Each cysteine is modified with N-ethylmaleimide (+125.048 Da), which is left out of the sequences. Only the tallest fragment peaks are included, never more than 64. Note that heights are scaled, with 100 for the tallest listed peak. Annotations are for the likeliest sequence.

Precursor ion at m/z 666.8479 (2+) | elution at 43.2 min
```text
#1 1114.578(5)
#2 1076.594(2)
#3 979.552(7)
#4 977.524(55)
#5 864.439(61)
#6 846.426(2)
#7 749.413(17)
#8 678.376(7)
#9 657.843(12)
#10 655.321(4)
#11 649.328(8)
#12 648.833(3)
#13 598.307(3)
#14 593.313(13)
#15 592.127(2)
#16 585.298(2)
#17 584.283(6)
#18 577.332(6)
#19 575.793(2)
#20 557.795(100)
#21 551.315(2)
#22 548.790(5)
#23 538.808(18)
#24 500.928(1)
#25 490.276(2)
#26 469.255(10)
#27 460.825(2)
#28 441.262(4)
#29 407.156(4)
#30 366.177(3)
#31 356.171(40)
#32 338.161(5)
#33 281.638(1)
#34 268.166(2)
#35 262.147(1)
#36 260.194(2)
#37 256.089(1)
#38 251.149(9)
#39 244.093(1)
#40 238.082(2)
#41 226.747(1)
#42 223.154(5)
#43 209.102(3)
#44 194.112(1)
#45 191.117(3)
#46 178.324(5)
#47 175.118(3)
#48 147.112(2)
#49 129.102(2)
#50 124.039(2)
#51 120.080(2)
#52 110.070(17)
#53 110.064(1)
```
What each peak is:
175.118  y1
577.332  y5
678.376  y6
749.413  y7
864.439  y8
977.524  y9
1114.578  y10
557.795  y10(2+)
593.313  y11(2+)
356.171  b3
469.255  b4
584.283  b5
655.321  b6
846.426  y8-H2O
548.790  y10-H2O(2+)
338.161  b3-H2O
191.117  a2
441.262  a4
657.843  precursor-H2O(2+)
209.102  internal AH
223.154  internal HL-CO
251.149  internal HL
366.177  internal HLD
110.070  imm. H
120.080  imm. F
Ranking:
1. FAHLDATTTLSR: 99%
Chemical formula: C58H93N17O19
Theoretical neutral mass: 1331.6834 Da
Mass error: -1.6 ppm
Bond coverage: 8 of 11
Measured neutral mass: 1331.681 Da
Cleavage: one end was not made by the enzyme

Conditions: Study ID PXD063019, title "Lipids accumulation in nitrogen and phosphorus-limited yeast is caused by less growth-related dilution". The study covers Yarrowia lipolytica and Rhodotorula toruloides. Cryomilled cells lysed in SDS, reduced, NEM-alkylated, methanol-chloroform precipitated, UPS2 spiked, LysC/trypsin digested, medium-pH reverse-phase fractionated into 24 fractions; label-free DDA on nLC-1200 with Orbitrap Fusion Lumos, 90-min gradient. Conditions of this sample: strain: IFO0880; material: cells; method: label-free data-dependent acquisition, Orbitrap Fusion Lumos. Peptides were produced with trypsin as the protease. Frag. method: HCD.